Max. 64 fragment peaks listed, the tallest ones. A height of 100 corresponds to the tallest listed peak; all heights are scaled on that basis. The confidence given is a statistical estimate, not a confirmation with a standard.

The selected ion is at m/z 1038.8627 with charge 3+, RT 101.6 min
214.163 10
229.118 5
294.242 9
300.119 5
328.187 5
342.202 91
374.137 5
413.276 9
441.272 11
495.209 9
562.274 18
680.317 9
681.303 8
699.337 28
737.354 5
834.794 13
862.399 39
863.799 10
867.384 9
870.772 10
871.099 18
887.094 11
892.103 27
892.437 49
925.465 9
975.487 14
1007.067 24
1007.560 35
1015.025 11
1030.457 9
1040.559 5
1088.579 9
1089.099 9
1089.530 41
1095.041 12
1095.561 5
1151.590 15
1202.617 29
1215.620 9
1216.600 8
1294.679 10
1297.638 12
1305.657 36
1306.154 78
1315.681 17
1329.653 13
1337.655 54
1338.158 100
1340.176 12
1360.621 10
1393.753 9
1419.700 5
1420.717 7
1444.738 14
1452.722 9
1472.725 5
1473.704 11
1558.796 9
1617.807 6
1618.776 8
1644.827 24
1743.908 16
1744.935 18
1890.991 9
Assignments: y4 562.274, y5 699.337, y6 862.399, y7 975.487, y8 1089.530, y9 1202.617, y10 1315.681, y11 1444.738, y13 1644.827, y14 1743.908, y15 1890.991, y19++ 1215.620, y21++ 1337.655, b3 342.202, b4 441.272, y21-CH4SO++ 1305.657, b12-H2O 1452.722, a4 413.276, VEV internal 328.187, PM[Oxidation]E internal 374.137, y21-CH4SO++ M+1 1306.154, y21++ M+1 1338.158
Peptide matches:
1. LVEVPM[Oxidation]ELC[Carbamidomethyl]HFVSLEILNLYHNC[Carbamidomethyl]IR (99%)
Mods: oxidation on M6, carbamidomethylation on C9 and carbamidomethylation on C23 | Calculated monoisotopic mass: 3113.5501 Da | Error: +5.2 ppm | Explained intensity: 57% | Species: Homo sapiens | Observed mass: 3113.566 Da | Order not fixed by the main ion series: L1-E3, P5-M6, E7-H10, S13-L14, N22-R25

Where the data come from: The sample was taken from Homo sapiens. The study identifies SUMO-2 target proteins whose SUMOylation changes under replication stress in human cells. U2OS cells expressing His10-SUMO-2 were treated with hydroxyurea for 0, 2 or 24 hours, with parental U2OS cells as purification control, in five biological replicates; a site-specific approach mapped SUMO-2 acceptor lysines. Sample details: strain: U2OS; treatment: untreated; time: 0 h; extract: His10-SUMO-2 conjugate purification (denaturing). Proteolytic enzyme: trypsin. For these spectra the fragmentation method was HCD.